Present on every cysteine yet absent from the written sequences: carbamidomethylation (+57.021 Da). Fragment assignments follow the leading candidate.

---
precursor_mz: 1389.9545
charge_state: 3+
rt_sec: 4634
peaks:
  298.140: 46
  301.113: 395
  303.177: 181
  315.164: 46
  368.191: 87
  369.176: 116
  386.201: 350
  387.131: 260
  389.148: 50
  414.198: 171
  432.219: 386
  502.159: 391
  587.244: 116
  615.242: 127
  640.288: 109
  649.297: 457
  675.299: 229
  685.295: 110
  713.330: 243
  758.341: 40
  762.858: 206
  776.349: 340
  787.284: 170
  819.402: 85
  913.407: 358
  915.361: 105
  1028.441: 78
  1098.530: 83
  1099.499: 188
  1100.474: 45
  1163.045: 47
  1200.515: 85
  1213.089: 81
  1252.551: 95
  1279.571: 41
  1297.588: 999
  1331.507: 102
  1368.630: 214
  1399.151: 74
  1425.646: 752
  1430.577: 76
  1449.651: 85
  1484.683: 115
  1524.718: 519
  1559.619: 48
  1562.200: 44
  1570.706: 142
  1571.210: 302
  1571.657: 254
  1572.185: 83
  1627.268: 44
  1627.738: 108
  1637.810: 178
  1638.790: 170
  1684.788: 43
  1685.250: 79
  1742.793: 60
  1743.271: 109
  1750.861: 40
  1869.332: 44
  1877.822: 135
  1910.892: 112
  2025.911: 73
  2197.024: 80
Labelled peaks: none made
Sequence: no peptide assigned
Observed mass: 4166.842 Da

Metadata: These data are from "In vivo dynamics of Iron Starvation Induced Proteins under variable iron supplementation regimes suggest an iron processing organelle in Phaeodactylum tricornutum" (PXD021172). Species sampled: Phaeodactylum tricornutum. The sample: material: cells. Protease used: trypsin. Data were collected on Q Exactive Plus.